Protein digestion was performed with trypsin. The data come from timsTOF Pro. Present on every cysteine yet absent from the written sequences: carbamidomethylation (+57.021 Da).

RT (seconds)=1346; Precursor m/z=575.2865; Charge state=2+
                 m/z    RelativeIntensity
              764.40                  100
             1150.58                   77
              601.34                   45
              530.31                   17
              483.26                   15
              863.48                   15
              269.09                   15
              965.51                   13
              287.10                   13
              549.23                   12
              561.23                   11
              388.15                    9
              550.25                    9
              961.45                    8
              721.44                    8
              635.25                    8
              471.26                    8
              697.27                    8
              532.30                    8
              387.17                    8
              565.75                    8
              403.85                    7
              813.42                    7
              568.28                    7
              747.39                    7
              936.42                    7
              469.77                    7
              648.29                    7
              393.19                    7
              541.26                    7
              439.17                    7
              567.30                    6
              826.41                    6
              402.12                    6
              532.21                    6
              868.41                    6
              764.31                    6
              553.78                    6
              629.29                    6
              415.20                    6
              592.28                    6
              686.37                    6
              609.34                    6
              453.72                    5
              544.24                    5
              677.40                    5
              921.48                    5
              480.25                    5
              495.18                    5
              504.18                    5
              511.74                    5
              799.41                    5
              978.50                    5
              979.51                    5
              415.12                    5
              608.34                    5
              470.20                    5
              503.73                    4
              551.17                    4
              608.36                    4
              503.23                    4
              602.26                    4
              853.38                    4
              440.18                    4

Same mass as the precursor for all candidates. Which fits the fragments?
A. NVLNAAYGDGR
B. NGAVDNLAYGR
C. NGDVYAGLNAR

C

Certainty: very high
Interpreted peaks:
269.09 b3-H2O
287.10 b3
530.31 y5
532.21 b5-NH3
549.23 b5
601.34 y6
602.26 b6-H2O
747.39 y7-NH3
764.40 y7
863.48 y8
978.50 y9